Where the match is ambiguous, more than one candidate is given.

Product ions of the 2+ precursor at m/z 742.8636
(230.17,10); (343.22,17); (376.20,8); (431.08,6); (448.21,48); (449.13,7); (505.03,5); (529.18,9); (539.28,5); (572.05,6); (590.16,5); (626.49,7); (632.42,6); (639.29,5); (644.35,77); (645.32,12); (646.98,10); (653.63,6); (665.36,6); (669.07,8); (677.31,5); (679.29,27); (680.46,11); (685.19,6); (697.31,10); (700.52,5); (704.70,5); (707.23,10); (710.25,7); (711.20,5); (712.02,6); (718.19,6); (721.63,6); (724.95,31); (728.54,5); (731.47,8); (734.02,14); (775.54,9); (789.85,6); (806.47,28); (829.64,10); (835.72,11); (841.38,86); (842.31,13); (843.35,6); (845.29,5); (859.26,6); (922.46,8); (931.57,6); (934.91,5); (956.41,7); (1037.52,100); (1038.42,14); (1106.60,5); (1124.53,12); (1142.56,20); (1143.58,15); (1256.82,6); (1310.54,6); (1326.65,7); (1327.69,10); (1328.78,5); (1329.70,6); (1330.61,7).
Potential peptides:
* (tmt)-LWDMFDSWR - 99%
Intensity explained: 58%
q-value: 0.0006
Species: Homo sapiens
Precursor neutral mass: 1483.713 Da
Fragment annotation: 1037.52 (b6) | 841.38 (y6) | 644.35 (b3) | 448.21 (y3) | 1142.56 (y8) | 343.22 (b1) | 1143.58 (y8 M+1) | 734.02 (p-H2O++) | 1038.42 (b6 M+1) | 842.31 (y6 M+1) | 645.32 (b3 M+1) | 1124.53 (b7) | 775.54 (b4) | 529.18 (b2) | 922.46 (b5) | 956.41 (y7) | 710.25 (y5) | 449.13 (y3 M+1) | 626.49 (b3-H2O) | 1310.54 (b8) | 1106.60 (b7-H2O)

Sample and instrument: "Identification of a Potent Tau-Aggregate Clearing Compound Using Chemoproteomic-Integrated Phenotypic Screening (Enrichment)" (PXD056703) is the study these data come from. The biological source of the sample is Homo sapiens. Experimental condition: strain: SH-SY5Y; material: cell lysate; extract: streptavidin enrichment of probe-labelled proteins. Proteolytic enzyme: trypsin. Instrument: Orbitrap Fusion Lumos; fragmentation: CID. Fragments were measured at unit resolution, so match them within 0.5 m/z.